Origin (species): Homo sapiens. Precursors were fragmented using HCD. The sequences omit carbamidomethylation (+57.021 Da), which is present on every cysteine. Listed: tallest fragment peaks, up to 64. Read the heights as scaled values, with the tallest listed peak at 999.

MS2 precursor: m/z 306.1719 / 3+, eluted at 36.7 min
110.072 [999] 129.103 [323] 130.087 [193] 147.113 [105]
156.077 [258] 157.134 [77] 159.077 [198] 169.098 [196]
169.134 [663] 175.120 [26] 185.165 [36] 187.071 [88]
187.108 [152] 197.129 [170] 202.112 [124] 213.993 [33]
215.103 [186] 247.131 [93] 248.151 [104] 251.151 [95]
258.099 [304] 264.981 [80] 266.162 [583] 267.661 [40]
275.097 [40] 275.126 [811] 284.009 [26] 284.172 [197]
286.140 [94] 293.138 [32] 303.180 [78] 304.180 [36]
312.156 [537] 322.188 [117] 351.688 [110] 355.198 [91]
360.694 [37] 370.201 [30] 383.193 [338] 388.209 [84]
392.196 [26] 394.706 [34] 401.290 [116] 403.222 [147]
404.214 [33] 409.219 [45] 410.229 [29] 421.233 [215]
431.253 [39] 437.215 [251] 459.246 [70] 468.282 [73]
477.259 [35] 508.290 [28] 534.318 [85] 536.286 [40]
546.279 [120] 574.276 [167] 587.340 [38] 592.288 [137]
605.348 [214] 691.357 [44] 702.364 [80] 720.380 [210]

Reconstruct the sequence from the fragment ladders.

Taking the precursor at m/z 306.1719 with its charge of 3+, we get a neutral mass of 915.494 Da.

y series | from C-terminus | start H2O + H+ (19.018):
y1 147.113: +128.095 = K
y2 284.172: +137.059 = H
y3 421.233: +137.061 = H
y4 534.318: +113.085 = L/I
y5 605.348: +71.030 = A
y6 720.380: +115.032 = D
The last y ion falls 196.12 short of MH+, which corresponds to tentatively P + V, order unknown

Take a proton (1.007) as the start and read the b series from the N-terminus:
b2 197.129: +196.122 = tentatively P + V, order unknown
b3 312.156: +115.027 = D
b4 383.193: +71.037 = A

Putting the steps together: <gap 196.122>DALHHK. This is not a full sequence. L is written for L/I.

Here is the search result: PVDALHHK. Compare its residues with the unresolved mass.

196.122 = PV (calculated 196.121)
Its calculated mass is 915.493 Da, and the precursor gives 915.494.

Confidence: near certain
Peak assignments:
ion	m/z
H immonium	110.072
y1-H2O	129.103
y1-NH3	130.087
y1	147.113
internal DA-CO	159.077
a2	169.134
internal DA	187.071
internal VD-CO	187.108
b2	197.129
internal VD	215.103
internal HH-CO	247.131
internal LH	251.151
y2-H2O	266.162
y4++	267.661
internal HH	275.126
y2	284.172
internal VDA	286.140
y5++	303.180
b3	312.156
internal ALH	322.188
y6-H2O++	351.688
a4	355.198
y6++	360.694
b4	383.193
internal LHH	388.209
y3-H2O	403.222
y7++	410.229
y3	421.233
internal DALH	437.215
internal ALHH	459.246
y4	534.318
y5	605.348
y6-H2O	702.364
y6	720.380